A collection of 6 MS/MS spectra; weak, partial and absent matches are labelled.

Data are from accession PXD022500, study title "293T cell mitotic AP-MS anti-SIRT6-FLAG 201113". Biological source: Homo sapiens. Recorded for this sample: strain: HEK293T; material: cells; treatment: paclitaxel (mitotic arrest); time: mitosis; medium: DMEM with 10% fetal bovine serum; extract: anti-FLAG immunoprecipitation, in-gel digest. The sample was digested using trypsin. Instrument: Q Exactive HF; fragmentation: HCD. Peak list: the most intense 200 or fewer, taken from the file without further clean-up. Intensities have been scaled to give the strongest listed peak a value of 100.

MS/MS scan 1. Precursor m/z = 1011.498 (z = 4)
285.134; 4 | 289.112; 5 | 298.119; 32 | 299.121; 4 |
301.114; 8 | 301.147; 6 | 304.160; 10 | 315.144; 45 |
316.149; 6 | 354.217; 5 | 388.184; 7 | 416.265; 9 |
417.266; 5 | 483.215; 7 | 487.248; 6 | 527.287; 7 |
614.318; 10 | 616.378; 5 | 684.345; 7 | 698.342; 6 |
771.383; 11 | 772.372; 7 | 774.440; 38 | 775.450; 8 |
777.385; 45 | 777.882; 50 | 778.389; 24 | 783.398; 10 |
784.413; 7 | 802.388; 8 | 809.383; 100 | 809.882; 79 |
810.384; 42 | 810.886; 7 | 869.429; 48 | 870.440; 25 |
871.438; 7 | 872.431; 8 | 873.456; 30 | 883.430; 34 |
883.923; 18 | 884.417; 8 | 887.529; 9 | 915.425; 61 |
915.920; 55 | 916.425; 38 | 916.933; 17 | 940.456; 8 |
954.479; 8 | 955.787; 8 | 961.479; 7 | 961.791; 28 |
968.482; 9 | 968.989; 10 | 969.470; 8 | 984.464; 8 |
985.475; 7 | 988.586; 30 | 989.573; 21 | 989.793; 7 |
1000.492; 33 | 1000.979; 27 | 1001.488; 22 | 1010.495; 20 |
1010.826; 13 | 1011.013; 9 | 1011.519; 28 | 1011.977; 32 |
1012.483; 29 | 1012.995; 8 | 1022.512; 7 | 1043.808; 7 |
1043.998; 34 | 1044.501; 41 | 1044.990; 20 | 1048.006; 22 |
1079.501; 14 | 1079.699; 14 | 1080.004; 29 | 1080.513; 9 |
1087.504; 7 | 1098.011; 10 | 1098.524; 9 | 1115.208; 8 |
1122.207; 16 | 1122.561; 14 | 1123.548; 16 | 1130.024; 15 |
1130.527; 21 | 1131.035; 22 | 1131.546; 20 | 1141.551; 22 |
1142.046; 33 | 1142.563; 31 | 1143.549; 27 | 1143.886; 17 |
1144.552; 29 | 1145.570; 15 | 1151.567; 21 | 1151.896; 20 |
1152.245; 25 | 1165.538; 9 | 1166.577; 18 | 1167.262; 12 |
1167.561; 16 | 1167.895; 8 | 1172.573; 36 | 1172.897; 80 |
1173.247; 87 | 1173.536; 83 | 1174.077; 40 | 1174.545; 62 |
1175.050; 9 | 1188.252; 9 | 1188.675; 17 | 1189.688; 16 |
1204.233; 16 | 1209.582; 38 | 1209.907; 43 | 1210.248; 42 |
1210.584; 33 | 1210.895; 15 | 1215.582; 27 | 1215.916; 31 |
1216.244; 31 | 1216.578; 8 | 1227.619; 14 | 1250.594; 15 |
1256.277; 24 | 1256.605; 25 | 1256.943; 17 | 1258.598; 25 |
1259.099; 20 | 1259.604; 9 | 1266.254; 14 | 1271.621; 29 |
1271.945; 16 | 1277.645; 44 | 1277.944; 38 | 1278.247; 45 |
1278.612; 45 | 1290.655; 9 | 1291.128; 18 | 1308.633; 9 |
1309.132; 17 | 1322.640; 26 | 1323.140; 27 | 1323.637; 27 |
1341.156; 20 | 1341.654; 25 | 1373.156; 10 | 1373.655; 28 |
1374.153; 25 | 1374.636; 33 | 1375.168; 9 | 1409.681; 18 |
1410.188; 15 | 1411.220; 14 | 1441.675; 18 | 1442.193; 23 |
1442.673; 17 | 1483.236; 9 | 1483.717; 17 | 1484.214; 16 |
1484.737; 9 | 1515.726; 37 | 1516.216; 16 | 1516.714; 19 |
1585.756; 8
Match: LVWQSS(+27.99)SVVFHTGAGISTASGIPDFRGPHGVWTM(+15.99)EER (prob. 10%); alternatively LVWQSSS(+27.99)VVFHTGAGISTASGIPDFRGPHGVWTM(+15.99)EER (prob. 10%); alternatively LVWQS(+27.99)SSVVFHTGAGISTASGIPDFRGPHGVWTM(+15.99)EER (prob. 10%); alternatively another sequence or form (prob. 70%)
The fragments leave the site open.
Fragment assignments (first sequence): 304.160 = y2, 527.287 = b4, 614.318 = b5, 777.385 = y13-64^2, 777.882 = y13-64^2 isotope, 778.389 = y13-64^2 2nd isotope, 809.383 = y13^2, 809.882 = y13^2 isotope, 810.384 = y13^2 2nd isotope, 810.886 = y13^2 3rd isotope, 915.425 = y15^2, 915.920 = y15^2 isotope, 916.425 = y15^2 2nd isotope, 916.933 = y15^2 3rd isotope, 1000.492 = y17^2, 1022.512 = b20^2, 1043.998 = y18^2, 1044.501 = y18^2 isotope, 1079.501 = y19^2, 1080.004 = y19^2 isotope, 1080.513 = y19^2 2nd isotope, 1130.024 = y20^2, 1130.527 = y20^2 isotope, 1131.035 = y20^2 2nd isotope, 1131.546 = y20^2 3rd isotope, 1141.551 = y21-64^2, 1142.046 = y21-64^2 isotope, 1144.552 = b10-17, 1173.536 = y21^2, 1204.233 = b34^3, 1215.582 = y34^3, 1215.916 = y34^3 isotope, 1216.244 = y34^3 2nd isotope, 1216.578 = y34^3 3rd isotope, 1250.594 = y11-64, 1258.598 = y23^2, 1259.099 = y23^2 isotope, 1259.604 = y23^2 2nd isotope, 1278.612 = b25-17^2, 1322.640 = y25^2, 1323.140 = y25^2 isotope, 1323.637 = y25^2 2nd isotope, 1341.156 = y26-64^2, 1341.654 = y26-64^2 isotope, 1373.156 = y26^2, 1373.655 = y26^2 isotope, 1374.153 = y26^2 2nd isotope, 1409.681 = y27-64^2, 1410.188 = y27-64^2 isotope, 1441.675 = y27^2

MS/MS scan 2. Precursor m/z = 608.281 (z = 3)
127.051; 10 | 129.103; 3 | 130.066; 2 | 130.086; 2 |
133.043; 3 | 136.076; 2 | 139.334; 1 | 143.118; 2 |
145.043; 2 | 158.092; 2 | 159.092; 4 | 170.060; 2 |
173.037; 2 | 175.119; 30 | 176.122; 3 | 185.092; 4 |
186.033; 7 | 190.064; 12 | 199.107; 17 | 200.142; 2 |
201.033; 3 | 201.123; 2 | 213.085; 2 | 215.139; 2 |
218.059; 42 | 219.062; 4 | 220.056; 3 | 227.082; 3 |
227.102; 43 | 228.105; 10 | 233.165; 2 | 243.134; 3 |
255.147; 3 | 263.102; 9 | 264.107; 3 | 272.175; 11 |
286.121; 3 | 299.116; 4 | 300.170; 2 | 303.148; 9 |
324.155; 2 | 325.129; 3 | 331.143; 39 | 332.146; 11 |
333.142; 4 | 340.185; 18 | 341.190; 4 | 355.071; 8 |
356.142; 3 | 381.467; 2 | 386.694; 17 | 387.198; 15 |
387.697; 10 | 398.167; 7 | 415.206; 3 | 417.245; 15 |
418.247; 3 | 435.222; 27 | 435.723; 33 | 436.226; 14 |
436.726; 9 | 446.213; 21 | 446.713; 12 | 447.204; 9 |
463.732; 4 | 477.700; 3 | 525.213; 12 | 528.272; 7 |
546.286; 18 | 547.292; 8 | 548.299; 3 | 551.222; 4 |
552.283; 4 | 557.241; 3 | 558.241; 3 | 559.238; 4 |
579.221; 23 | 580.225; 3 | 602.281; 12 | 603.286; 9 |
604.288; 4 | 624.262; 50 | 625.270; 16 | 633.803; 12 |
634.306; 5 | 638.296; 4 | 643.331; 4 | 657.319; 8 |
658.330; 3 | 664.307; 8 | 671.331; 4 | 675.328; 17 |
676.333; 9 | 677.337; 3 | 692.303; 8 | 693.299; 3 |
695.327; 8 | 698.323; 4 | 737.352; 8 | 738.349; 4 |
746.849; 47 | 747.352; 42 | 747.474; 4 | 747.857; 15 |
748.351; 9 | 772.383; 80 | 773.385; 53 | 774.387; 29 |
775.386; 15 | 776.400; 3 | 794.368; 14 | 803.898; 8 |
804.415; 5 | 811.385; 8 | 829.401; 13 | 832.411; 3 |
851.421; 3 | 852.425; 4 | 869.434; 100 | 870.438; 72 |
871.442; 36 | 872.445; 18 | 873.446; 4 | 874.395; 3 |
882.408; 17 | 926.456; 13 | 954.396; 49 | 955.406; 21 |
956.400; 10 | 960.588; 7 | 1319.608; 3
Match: C(+57.02)GLPEIFDPPEELER with a sodium ion in place of a proton (+21.982 Da) (unlocalised) (prob. 90%)
Fragment assignments: 133.043 = a1, 158.092 = y1-17, 175.119 = y1, 176.122 = y1 isotope, 190.064 = a2, 199.107 = int PE-28, 215.139 = int EI-28, 218.059 = b2, 219.062 = b2 isotope, 227.102 = int PE, 228.105 = int PE isotope, 243.134 = int EI, 303.148 = a3, 324.155 = int PPE, 331.143 = b3, 332.146 = b3 isotope, 340.185 = int LPE, 341.190 = int LPE isotope, 356.142 = int PEE, 386.694 = y6^2, 387.198 = y6^2 isotope, 387.697 = y6^2 2nd isotope, 398.167 = int IFD(+21.98), 417.245 = y3, 418.247 = y3 isotope, 435.222 = y7^2, 528.272 = y4-18, 546.286 = y4, 547.292 = y4 isotope, 548.299 = y4 2nd isotope, 557.241 = b5, 602.281 = precursor-18^3, 624.262 = int PEIFD(+21.98), 625.270 = int PEIFD(+21.98) isotope, 633.803 = y10^2, 634.306 = y10^2 isotope, 657.319 = y5-18, 675.328 = y5, 676.333 = y5 isotope, 677.337 = y5 2nd isotope, 695.327 = int PPEELE, 698.323 = y11^2, 746.849 = y12^2, 747.352 = y12^2 isotope, 747.857 = y12^2 2nd isotope, 772.383 = y6, 773.385 = y6 isotope, 774.387 = y6 2nd isotope, 775.386 = y6 3rd isotope, 851.421 = y7-18, 869.434 = y7, 870.438 = y7 isotope, 871.442 = y7 2nd isotope, 872.445 = y7 3rd isotope, 954.396 = b8, 955.406 = b8 isotope

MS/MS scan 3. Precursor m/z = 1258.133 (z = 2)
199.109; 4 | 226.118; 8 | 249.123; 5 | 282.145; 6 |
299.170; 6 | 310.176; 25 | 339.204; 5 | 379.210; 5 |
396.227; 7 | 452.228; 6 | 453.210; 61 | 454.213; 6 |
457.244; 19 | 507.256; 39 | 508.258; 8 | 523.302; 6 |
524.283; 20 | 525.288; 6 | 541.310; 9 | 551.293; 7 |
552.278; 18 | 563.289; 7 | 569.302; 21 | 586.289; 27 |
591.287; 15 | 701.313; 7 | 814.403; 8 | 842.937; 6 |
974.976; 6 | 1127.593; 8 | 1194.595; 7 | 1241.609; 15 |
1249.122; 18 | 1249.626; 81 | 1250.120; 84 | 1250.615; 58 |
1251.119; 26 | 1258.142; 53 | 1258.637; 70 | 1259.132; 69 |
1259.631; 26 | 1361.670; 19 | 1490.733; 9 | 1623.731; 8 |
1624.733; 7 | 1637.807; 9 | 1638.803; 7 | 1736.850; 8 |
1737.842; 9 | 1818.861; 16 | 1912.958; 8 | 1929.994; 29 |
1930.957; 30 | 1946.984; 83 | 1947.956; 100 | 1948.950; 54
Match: QGLNGVPILSEEELSLLDEFYK with a sodium ion in place of a proton (+21.982 Da) (unlocalised) (prob. 40%); alternatively another sequence or form (prob. 60%)
Fragment assignments: 282.145 = b3-17, 299.170 = b3, 310.176 = y2, 452.228 = b5-18, 453.210 = b5-17, 454.213 = b5-17 isotope, 457.244 = y3, 541.310 = a6, 551.293 = b6-18, 552.278 = b6-17, 569.302 = b6, 586.289 = y4, 701.313 = y5, 814.403 = y6, 1127.593 = y9, 1241.609 = b12-18, 1249.122 = precursor-18^2, 1249.626 = precursor-17^2, 1250.120 = precursor-17^2 isotope, 1250.615 = precursor-17^2 2nd isotope, 1251.119 = precursor-17^2 3rd isotope, 1623.731 = y13, 1624.733 = y13 isotope, 1736.850 = y14, 1737.842 = y14 isotope, 1912.958 = b18-17, 1929.994 = b18, 1946.984 = y16

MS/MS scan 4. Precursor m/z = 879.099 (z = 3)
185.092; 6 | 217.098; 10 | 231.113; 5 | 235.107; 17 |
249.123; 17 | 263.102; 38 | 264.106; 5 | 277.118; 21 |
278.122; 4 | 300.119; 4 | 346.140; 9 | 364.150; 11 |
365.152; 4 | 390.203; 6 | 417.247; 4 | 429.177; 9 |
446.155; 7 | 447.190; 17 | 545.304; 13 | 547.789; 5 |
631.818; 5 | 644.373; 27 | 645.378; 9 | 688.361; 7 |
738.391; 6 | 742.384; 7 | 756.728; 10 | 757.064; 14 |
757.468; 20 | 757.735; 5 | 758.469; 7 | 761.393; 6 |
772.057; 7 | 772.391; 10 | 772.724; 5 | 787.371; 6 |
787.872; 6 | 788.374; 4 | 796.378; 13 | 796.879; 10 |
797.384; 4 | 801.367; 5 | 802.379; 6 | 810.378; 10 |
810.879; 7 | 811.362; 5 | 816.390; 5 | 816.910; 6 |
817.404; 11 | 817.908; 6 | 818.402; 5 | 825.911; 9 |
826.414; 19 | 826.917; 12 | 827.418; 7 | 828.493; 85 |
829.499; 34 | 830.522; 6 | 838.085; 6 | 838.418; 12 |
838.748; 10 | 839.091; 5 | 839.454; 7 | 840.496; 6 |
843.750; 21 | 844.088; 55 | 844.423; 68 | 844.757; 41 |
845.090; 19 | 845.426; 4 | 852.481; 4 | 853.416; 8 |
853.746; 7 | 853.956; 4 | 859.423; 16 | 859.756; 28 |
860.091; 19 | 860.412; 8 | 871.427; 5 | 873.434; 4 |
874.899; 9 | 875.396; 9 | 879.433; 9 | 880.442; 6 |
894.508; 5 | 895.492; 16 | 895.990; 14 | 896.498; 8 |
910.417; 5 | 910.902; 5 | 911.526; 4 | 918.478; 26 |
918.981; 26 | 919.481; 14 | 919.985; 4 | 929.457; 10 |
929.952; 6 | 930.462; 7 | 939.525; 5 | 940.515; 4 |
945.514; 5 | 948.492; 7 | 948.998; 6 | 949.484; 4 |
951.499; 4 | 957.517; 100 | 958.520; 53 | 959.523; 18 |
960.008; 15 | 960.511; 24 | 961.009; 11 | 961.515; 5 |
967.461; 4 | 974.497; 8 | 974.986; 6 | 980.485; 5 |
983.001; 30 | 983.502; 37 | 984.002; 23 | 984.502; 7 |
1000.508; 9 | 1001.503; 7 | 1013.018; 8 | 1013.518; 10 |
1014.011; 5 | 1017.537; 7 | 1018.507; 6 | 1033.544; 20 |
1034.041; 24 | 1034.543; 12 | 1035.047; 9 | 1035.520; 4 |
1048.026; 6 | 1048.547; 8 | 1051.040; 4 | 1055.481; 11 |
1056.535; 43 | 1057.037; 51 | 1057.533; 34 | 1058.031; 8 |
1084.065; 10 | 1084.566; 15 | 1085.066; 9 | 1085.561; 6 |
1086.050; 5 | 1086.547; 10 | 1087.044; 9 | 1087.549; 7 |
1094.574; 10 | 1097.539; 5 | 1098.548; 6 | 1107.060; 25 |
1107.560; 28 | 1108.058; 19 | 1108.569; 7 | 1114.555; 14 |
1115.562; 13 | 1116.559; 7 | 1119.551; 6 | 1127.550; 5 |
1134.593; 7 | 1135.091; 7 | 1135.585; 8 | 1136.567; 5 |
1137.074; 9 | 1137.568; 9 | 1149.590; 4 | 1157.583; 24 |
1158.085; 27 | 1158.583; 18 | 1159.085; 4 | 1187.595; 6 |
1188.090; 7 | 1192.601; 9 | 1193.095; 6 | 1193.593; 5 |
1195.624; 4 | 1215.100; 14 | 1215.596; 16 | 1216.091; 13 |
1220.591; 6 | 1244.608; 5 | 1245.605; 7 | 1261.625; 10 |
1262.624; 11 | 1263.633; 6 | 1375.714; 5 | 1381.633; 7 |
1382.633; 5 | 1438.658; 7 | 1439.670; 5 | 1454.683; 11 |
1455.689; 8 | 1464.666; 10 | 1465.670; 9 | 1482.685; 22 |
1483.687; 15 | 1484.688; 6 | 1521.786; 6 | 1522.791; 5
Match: FDTTFESARPTQTHM(+57.02)ALVQLER (prob. 35%); alternatively FDTTFESARPTQTH(+57.02)MALVQLER (prob. 5%); alternatively another sequence or form (prob. 60%)
The fragments leave the site open.
Fragment assignments (first sequence): 235.107 = a2, 263.102 = b2, 264.106 = b2 isotope, 346.140 = b3-18, 364.150 = b3, 365.152 = b3 isotope, 417.247 = y3, 447.190 = b4-18, 545.304 = y4, 644.373 = y5, 645.378 = y5 isotope, 742.384 = y12^2, 801.367 = b14-18^2, 810.378 = b14^2, 810.879 = b14^2 isotope, 828.493 = y7, 829.499 = y7 isotope, 873.434 = precursor-17^3, 1055.481 = b9, 1136.567 = y19^2, 1137.074 = y19^2 isotope, 1137.568 = y19^2 2nd isotope, 1244.608 = y21^2, 1381.633 = b12, 1382.633 = b12 isotope, 1454.683 = a13, 1455.689 = a13 isotope, 1464.666 = b13-18, 1465.670 = b13-18 isotope, 1482.685 = b13, 1483.687 = b13 isotope, 1484.688 = b13 2nd isotope

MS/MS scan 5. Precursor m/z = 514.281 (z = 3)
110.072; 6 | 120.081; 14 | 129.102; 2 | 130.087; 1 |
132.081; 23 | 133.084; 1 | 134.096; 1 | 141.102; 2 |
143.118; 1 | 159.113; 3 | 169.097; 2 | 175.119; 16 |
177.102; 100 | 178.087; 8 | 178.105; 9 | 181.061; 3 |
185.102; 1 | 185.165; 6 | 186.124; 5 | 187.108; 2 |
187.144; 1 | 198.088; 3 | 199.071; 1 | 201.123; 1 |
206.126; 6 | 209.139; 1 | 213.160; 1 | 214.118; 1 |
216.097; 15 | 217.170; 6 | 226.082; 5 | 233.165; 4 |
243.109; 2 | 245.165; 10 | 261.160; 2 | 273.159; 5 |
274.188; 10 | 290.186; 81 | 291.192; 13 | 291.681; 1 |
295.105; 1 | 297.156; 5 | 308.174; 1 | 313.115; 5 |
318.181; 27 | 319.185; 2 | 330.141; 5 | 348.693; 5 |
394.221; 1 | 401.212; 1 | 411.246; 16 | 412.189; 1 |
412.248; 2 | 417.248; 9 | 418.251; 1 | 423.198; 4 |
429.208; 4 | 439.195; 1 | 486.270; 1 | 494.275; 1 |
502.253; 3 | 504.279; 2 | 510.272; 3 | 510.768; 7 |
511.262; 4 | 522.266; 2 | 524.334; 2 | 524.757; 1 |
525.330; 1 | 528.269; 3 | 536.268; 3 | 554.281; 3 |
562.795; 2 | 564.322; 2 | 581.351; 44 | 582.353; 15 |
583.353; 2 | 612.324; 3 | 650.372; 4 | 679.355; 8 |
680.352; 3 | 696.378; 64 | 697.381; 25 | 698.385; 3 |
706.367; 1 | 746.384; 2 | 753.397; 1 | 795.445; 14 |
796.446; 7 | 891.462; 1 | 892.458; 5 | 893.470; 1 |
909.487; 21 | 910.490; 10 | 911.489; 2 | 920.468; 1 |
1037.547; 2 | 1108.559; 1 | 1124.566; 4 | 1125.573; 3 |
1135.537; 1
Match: (+57.02)-FLVSQNVDGLHVR (prob. 70%); alternatively another sequence or form (prob. 30%)
Fragment assignments: 110.072 = H immonium, 120.081 = F immonium, 159.113 = int VS-28, 169.097 = int VS-18, 175.119 = y1, 177.102 = a1, 178.105 = a1 isotope, 185.165 = int LV-28, 186.124 = int NV-28, 187.108 = int VS, 198.088 = int SQ-18, 206.126 = y3^2, 213.160 = int LV, 214.118 = int NV, 216.097 = int SQ, 243.109 = int QN, 274.188 = y2, 290.186 = a2, 291.192 = a2 isotope, 308.174 = int GLH, 318.181 = b2, 319.185 = b2 isotope, 330.141 = int SQN, 348.693 = y6^2, 394.221 = y3-17, 411.246 = y3, 412.248 = y3 isotope, 417.248 = b3, 418.251 = b3 isotope, 423.198 = int DGLH, 429.208 = int VSQN, 486.270 = b4-18, 504.279 = b4, 510.272 = y9-18^2, 510.768 = y9-17^2, 524.334 = y4, 554.281 = y10-17^2, 562.795 = y10^2, 564.322 = y5-17, 581.351 = y5, 582.353 = y5 isotope, 583.353 = y5 2nd isotope, 612.324 = y11^2, 679.355 = y6-17, 680.352 = y6-17 isotope, 696.378 = y6, 697.381 = y6 isotope, 698.385 = y6 2nd isotope, 746.384 = b6, 795.445 = y7, 796.446 = y7 isotope, 892.458 = y8-17, 909.487 = y8, 910.490 = y8 isotope, 911.489 = y8 2nd isotope, 1037.547 = y9, 1124.566 = y10, 1125.573 = y10 isotope

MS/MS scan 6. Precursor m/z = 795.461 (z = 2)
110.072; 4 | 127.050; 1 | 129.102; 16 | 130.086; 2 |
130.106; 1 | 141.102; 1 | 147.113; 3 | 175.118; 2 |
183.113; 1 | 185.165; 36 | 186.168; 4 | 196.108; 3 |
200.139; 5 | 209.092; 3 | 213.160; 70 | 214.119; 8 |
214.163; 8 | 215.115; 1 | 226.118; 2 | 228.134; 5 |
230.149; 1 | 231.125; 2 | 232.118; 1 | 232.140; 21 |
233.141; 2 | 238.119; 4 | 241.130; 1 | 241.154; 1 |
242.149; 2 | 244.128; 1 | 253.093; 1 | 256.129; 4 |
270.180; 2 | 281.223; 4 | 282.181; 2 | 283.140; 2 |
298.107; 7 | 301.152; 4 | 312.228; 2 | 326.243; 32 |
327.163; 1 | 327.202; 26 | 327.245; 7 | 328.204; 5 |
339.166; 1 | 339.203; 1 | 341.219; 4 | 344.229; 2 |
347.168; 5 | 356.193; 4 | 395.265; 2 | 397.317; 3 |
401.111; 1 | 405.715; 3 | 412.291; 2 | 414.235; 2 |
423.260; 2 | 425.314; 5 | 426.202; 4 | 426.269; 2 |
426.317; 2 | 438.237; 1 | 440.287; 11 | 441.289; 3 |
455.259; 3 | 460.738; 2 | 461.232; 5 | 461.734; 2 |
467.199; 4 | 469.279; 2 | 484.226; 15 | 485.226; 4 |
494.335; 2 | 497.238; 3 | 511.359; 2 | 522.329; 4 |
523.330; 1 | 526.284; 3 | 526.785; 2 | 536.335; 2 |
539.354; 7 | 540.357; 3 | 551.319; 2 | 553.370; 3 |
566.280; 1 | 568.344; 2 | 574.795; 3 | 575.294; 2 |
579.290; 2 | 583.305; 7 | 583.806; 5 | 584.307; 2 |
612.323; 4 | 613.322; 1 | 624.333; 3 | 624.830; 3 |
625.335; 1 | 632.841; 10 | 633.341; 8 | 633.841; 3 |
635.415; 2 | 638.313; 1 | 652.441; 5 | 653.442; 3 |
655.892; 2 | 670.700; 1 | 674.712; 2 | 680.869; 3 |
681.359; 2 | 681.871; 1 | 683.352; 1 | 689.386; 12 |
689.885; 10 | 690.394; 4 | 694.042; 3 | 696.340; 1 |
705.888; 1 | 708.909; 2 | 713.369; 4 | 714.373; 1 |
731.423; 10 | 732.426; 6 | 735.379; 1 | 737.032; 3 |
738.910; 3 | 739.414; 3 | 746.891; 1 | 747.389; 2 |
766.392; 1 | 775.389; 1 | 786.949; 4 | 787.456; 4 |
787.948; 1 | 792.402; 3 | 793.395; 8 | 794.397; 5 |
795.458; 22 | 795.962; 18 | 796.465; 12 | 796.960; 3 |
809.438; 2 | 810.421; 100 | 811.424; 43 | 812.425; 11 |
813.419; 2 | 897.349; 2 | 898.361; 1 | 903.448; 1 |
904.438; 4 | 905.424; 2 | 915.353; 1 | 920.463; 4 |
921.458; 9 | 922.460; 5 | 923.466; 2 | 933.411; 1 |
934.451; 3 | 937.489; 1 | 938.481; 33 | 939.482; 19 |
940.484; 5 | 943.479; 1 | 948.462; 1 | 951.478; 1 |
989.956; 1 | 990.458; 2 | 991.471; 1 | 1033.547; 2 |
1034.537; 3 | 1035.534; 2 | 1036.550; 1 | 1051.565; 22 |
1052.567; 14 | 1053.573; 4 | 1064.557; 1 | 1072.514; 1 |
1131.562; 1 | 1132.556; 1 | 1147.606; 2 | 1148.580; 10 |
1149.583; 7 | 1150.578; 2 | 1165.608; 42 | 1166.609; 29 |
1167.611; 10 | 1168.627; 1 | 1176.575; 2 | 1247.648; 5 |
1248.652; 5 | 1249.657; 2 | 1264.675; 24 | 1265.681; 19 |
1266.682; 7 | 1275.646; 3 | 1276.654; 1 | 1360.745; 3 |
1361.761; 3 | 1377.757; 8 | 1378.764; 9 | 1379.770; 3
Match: LVIVNLQPTKHD(+57.02)R (prob. 55%); alternatively LVIVNLQPTKH(+57.02)DR (prob. 5%); alternatively another sequence or form (prob. 40%)
The fragments leave the site open.
Fragment assignments (first sequence): 110.072 = H immonium, 175.118 = y1, 185.165 = a2, 186.168 = a2 isotope, 200.139 = int NL-28, 213.160 = b2, 214.119 = int VN, 214.163 = b2 isotope, 226.118 = int QP, 228.134 = int NL, 230.149 = int TK, 242.149 = int LQ, 312.228 = int VIV, 326.243 = b3, 327.202 = int IVN, 327.245 = b3 isotope, 328.204 = int IVN isotope, 339.203 = int LQP, 347.168 = y2, 356.193 = int NLQ, 397.317 = a4, 405.715 = y6^2, 425.314 = b4, 426.269 = int VIVN, 426.317 = b4 isotope, 440.287 = int IVNL, 441.289 = int IVNL isotope, 455.259 = int VNLQ, 460.738 = y7-18^2, 461.232 = y7-17^2, 461.734 = y7-17^2 isotope, 467.199 = y3-17, 484.226 = y3, 485.226 = y3 isotope, 511.359 = a5, 522.329 = b5-17, 523.330 = b5-17 isotope, 526.284 = y8^2, 526.785 = y8^2 isotope, 539.354 = b5, 540.357 = b5 isotope, 574.795 = y9-17^2, 575.294 = y9-17^2 isotope, 583.305 = y9^2, 583.806 = y9^2 isotope, 584.307 = y9^2 2nd isotope, 612.323 = y4, 613.322 = y4 isotope, 624.333 = y10-17^2, 624.830 = y10-17^2 isotope, 625.335 = y10-17^2 2nd isotope, 632.841 = y10^2, 633.341 = y10^2 isotope, 633.841 = y10^2 2nd isotope, 635.415 = b6-17, 652.441 = b6, 653.442 = b6 isotope, 680.869 = y11-17^2, 689.386 = y11^2, 689.885 = y11^2 isotope, 696.340 = y5-17, 713.369 = y5, 714.373 = y5 isotope, 738.910 = y12^2, 739.414 = y12^2 isotope, 786.949 = precursor-17^2, 787.456 = precursor-17^2 isotope, 793.395 = y6-17, 794.397 = y6-17 isotope, 795.458 = precursor^2, 795.962 = precursor^2 isotope, 796.465 = precursor^2 2nd isotope, 796.960 = precursor^2 3rd isotope, 810.421 = y6, 811.424 = y6 isotope, 812.425 = y6 2nd isotope, 920.463 = y7-18, 921.458 = y7-17, 922.460 = y7-17 isotope, 923.466 = y7-17 2nd isotope, 938.481 = y7, 939.482 = y7 isotope, 940.484 = y7 2nd isotope, 1033.547 = y8-18, 1034.537 = y8-17, 1035.534 = y8-17 isotope, 1051.565 = y8, 1052.567 = y8 isotope, 1053.573 = y8 2nd isotope, 1147.606 = y9-18, 1148.580 = y9-17, 1149.583 = y9-17 isotope, 1150.578 = y9-17 2nd isotope, 1165.608 = y9, 1166.609 = y9 isotope, 1167.611 = y9 2nd isotope, 1247.648 = y10-17, 1248.652 = y10-17 isotope, 1249.657 = y10-17 2nd isotope, 1264.675 = y10, 1265.681 = y10 isotope, 1266.682 = y10 2nd isotope, 1360.745 = y11-17, 1377.757 = y11, 1378.764 = y11 isotope, 1379.770 = y11 2nd isotope